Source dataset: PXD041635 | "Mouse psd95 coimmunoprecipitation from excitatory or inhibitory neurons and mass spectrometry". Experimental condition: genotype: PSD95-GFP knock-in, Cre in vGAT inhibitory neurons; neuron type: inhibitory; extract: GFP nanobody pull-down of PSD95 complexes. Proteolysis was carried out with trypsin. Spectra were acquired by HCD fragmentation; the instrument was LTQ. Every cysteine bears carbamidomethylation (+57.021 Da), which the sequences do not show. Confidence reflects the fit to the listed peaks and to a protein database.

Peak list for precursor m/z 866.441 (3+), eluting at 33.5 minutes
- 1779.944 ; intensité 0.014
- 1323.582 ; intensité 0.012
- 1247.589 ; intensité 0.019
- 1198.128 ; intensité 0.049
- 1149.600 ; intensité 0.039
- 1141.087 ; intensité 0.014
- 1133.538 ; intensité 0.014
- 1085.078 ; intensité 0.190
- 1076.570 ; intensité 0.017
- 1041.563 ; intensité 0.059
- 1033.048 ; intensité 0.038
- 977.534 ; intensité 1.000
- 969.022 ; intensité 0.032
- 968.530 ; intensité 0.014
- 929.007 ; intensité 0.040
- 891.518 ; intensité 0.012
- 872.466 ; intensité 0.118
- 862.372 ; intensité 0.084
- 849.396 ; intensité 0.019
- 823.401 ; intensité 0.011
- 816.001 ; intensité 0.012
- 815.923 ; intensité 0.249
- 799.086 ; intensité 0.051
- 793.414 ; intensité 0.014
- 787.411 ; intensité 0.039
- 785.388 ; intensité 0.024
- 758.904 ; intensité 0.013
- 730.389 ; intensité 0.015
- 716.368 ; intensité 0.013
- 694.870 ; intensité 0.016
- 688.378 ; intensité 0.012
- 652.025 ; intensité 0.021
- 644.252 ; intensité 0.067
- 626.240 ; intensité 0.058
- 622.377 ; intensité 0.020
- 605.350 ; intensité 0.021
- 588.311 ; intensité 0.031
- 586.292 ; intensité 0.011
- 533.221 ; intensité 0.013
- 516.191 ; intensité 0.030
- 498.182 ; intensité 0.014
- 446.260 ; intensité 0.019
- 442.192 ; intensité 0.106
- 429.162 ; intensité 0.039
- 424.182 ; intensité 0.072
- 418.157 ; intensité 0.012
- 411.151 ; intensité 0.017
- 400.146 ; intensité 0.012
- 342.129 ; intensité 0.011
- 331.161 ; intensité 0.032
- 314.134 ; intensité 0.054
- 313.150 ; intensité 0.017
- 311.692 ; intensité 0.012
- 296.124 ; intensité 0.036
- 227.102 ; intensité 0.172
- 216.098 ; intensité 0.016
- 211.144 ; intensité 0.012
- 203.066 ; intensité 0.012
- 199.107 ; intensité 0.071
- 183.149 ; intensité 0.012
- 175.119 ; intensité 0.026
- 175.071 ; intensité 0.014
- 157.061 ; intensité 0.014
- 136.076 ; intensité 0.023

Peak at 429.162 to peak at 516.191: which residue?
Difference 87.029, in line with serine (S) (residue mass 87.032).

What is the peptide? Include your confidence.
SDPESQPLLGGGAGGPSAGAPTAPPPRR 99%

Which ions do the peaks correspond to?
m/z 175.12: y1
m/z 622.38: y5
m/z 311.69: y5^2+
m/z 891.52: y8
m/z 446.26: y8^2+
m/z 694.87: y15^2+
m/z 730.39: y16^2+
m/z 758.90: y17^2+
m/z 787.41: y18^2+
m/z 815.92: y19^2+
m/z 872.47: y20^2+
m/z 929.01: y21^2+
m/z 977.53: y22^2+
m/z 1041.56: y23^2+
m/z 1085.08: y24^2+
m/z 1149.60: y25^2+
m/z 1198.13: y26^2+
m/z 799.09: y26^3+
m/z 203.07: b2
m/z 429.16: b4
m/z 516.19: b5
m/z 644.25: b6
m/z 605.35: y5-17
m/z 968.53: y22-18^2+
m/z 969.02: y22-17^2+
m/z 1033.05: y23-17^2+
m/z 1076.57: y24-17^2+
m/z 1141.09: y25-17^2+
m/z 411.15: b4-18
m/z 498.18: b5-18
m/z 626.24: b6-18
m/z 175.07: a2
m/z 183.15: int PL-28
m/z 199.11: int PT
m/z 211.14: int PL
m/z 216.10: int SQ
m/z 227.10: int PE
m/z 296.12: int PES-18
m/z 313.15: int SQP
m/z 314.13: int PES
m/z 342.13: int DPE
m/z 442.19: int PESQ